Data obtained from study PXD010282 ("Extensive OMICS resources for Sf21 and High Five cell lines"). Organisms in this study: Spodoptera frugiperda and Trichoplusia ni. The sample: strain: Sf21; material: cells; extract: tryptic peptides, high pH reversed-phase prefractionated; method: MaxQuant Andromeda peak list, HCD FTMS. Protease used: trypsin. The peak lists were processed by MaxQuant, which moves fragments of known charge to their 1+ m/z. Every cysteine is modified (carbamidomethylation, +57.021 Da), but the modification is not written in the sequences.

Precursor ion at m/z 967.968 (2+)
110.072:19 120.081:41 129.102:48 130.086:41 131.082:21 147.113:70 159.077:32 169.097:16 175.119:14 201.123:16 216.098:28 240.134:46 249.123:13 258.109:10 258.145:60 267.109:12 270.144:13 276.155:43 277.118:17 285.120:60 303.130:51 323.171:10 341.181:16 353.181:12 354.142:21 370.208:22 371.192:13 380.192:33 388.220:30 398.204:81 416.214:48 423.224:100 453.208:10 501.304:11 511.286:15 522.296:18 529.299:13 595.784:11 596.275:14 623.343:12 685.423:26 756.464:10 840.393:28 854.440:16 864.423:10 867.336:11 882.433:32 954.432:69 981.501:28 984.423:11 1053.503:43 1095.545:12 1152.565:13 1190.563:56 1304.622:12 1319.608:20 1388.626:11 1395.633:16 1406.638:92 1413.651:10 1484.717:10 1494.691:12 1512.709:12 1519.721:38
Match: SAGSLISEHVNGCTVFEK
Estimated confidence: near certain
Modified residues: only the fixed ones; Intensity explained: 84%; Cleavages seen: 16 of 17; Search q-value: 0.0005; Protein's organism: Spodoptera frugiperda; Residues whose order the peaks leave open: S1-A2
Annotated peaks: 110.07 = imm(H); 120.08 = imm(F); 129.10 = y(1)-H2O; 130.09 = y(1)-NH3; 131.08 = a(2); 147.11 = y(1); 159.08 = b(2); 201.12 = int(SL); 216.10 = b(3); 249.12 = int(FE-CO); 258.15 = y(2)-H2O; 267.11 = int(EH); 276.16 = y(2); 277.12 = int(FE); 285.12 = b(4)-H2O; 303.13 = b(4); 354.14 = int(SEH); 388.22 = a(5); 398.20 = b(5)-H2O; 416.21 = b(5); 423.22 = y(3); 453.21 = int(SEHV); 501.30 = a(6); 511.29 = b(6)-H2O; 522.30 = y(4); 529.30 = b(6); 595.78 = y(10)^2+; 623.34 = y(5); 840.39 = y(7); 854.44 = a(9); 864.42 = b(9)-H2O; 882.43 = b(9); 954.43 = y(8); 981.50 = b(10); 1053.50 = y(9); 1095.55 = b(11); 1152.57 = b(12); 1190.56 = y(10); 1319.61 = y(11); 1388.63 = y(12)-H2O; 1395.63 = b(14)-H2O; 1406.64 = y(12); 1413.65 = b(14); 1484.72 = a(15); 1494.69 = b(15)-H2O; 1512.71 = b(15); 1519.72 = y(13)